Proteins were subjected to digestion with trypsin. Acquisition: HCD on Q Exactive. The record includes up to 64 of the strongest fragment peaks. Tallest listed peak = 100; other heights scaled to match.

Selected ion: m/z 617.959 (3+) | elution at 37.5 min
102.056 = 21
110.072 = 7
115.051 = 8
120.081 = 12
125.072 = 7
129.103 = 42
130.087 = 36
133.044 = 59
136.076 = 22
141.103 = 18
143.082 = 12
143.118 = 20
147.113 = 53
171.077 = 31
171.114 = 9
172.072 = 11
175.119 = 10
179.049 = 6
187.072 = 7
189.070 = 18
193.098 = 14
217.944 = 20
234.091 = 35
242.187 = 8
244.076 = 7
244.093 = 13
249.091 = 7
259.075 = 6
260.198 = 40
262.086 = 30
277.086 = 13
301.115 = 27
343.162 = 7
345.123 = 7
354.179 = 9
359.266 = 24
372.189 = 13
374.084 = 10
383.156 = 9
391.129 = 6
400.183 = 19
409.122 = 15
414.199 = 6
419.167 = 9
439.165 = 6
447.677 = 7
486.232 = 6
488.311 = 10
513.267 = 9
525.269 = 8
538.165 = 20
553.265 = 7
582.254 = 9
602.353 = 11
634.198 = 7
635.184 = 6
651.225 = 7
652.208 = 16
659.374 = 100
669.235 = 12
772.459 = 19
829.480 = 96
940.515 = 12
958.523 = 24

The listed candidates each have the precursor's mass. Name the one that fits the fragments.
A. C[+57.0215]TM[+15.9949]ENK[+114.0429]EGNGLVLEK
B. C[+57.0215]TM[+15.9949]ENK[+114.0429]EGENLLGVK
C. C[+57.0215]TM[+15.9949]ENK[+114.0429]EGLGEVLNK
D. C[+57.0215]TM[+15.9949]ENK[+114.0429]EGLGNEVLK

It's D: C[+57.0215]TM[+15.9949]ENK[+114.0429]EGLGNEVLK. In terms of matched b and y ions, the counts are 10 for A, 9 for B, 11 for C and 14 for D.

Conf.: secure
Peak labels: 102.06 [Imm-E]; 129.10 [y1-H2O]; 130.09 [y1-NH3]; 133.04 [a1]; 143.12 [internal-GL-CO]; 147.11 [y1]; 171.11 [internal-GL]; 172.07 [internal-GN]; 187.07 [internal-EG]; 234.09 [a2]; 242.19 [y2-H2O]; 244.08 [b2-H2O]; 244.09 [internal-EN]; 249.09 [internal-TM[+15.9949]]; 259.08 [internal-M[+15.9949]E-H2O]; 260.20 [y2]; 262.09 [b2]; 277.09 [internal-M[+15.9949]E]; 301.12 [internal-GNE]; 343.16 [internal-NEV]; 345.12 [b3-CH4SO]; 354.18 [internal-K[+114.0429]E-H2O]; 359.27 [y3]; 372.19 [internal-K[+114.0429]E]; 391.13 [internal-M[+15.9949]EN]; 400.18 [internal-GNEV]; 409.12 [b3]; 414.20 [internal-LGNE]; 439.17 [b6-NH3(2+)]; 447.68 [b6(2+)]; 486.23 [internal-ENK[+114.0429]]; 488.31 [y4]; 538.17 [b4]; 602.35 [y5]; 634.20 [b5-H2O]; 635.18 [b5-NH3]; 652.21 [b5]; 659.37 [y6]; 772.46 [y7]; 829.48 [y8]; 940.52 [y9-H2O]; 958.52 [y9]